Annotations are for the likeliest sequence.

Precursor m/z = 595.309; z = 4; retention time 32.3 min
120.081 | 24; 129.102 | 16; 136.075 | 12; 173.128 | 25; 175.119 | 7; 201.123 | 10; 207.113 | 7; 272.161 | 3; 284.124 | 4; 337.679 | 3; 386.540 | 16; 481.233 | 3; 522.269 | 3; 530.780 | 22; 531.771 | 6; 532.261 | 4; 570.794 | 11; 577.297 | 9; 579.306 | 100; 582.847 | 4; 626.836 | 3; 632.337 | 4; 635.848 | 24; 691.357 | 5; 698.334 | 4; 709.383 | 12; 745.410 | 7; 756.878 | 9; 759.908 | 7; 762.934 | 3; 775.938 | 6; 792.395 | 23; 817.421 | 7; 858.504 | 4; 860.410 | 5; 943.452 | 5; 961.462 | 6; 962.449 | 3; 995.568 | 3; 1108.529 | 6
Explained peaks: 175.119 -> y(1) +R; 530.780 -> y(8)^2; 579.306 -> y(9)^2 +P; 386.540 -> y(9)^3; 635.848 -> y(10)^2 +L; 709.383 -> y(11)^2 +F; 759.908 -> y(12)^2 +T; 817.421 -> y(13)^2 +D; 577.297 -> b(5); 337.679 -> b(6)^2 +P; 860.410 -> b(8) +AD; 961.462 -> b(9) +T; 481.233 -> b(9)^2; 1108.529 -> b(10) +F; 522.269 -> y(8)-NH3^2; 570.794 -> y(9)-NH3^2; 943.452 -> b(9)-H2O; 284.124 -> int PAD; 120.081 -> immonium F; 136.075 -> immonium Y
Proposed sequence: VKGEYPADTFLPPFENRLER
How sure: 90%
Chemical formula: C109H164N28O32 | Matched intensity: 66% | Protein match: Dihydrofolate reductase (Amuc_2031, B2UP70) | Position in protein: 121-140 | Measured neutral mass: 2377.207 Da

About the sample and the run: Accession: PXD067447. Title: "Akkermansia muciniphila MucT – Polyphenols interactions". Species: Akkermansia muciniphila ATCC BAA-835. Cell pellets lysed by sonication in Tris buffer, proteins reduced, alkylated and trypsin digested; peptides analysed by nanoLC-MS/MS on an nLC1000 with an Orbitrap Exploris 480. Proteolysis was carried out with trypsin. Spectra were recorded on Orbitrap Exploris 480 using HCD fragmentation.